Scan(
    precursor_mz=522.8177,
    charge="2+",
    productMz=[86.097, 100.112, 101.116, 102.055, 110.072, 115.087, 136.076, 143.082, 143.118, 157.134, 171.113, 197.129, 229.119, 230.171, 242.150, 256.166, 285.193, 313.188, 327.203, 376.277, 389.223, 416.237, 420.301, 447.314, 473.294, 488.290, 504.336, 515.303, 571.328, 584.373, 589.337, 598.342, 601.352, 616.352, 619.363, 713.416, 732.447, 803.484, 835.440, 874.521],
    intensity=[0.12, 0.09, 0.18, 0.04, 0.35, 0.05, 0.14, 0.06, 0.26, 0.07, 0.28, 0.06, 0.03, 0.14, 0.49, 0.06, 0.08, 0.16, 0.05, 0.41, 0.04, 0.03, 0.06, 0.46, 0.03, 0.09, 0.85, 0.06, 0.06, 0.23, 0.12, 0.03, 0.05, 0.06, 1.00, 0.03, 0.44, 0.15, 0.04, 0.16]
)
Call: AVAALDGAK(tmt)
Posterior probability: 99%
Other contenders: n/a
Formula: C43[13C]4H82N11[15N]O14
Precursor mass error: +2.9 ppm
Matched intensity: 74%
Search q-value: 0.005
Neutral mass: 1043.621 Da
Residues the ladder does not order: A1-V2
Explained peaks: 86.097 imm(L/I), 115.087 internal AA-CO, 143.082 internal AA, 143.118 a2, 171.113 b2, 229.119 internal LD, 230.171 intact tag, 242.150 b3, 256.166 internal AAL, 285.193 a4, 313.188 b4, 376.277 y1, 447.314 y2, 504.336 y3, 601.352 y4-H2O, 619.363 y4, 732.447 y5, 803.484 y6, 874.521 y7

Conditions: Organism: Mus musculus. Recorded for this sample: strain: C57BL/6J background; material: liver; tmt channels: wild type and ob/ob mouse livers. Proteins were cut into peptides with trypsin. Source instrument: Orbitrap Fusion Lumos. Processing: isotope clusters collapsed and converted to charge 1; other peaks left as measured.